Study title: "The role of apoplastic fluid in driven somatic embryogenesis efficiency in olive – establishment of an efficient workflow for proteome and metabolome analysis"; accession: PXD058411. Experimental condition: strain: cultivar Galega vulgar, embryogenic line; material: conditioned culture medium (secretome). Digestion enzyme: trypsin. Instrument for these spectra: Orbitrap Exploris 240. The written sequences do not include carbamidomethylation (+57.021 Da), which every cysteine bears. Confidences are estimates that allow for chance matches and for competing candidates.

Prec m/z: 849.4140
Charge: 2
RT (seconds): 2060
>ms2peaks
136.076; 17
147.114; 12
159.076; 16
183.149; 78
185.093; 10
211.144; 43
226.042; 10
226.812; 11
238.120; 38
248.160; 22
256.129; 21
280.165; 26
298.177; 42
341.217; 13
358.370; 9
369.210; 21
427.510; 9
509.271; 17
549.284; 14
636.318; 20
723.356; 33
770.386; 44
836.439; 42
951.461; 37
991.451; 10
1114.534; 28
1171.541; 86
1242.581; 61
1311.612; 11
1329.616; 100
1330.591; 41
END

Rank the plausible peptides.
  ASPLSAGYDLSSATETK, secure

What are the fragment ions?
immonium Y 136.076; y1 147.114; b2 159.076; int PL-CO 183.149; int SP 185.093; int PL 211.144; b3-H2O 238.120; y2 248.160; b3 256.129; int SPL-H2O 280.165; int SPL 298.177; a4 341.217; b4 369.210; b6-H2O 509.271; y5 549.284; y6 636.318; y7 723.356; y15²⁺ 770.386; y8 836.439; y9 951.461; y10 1114.534; y11 1171.541; y12 1242.581; y13-H2O 1311.612; y13 1329.616

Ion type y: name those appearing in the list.
y1, y2, y5, y6, y7, y8, y9, y10, y11, y12, y13 and y15.

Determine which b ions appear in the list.
b2, b3 and b4.

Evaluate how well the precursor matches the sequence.
Error -1.2 ppm vs. calculated m/z 849.4151.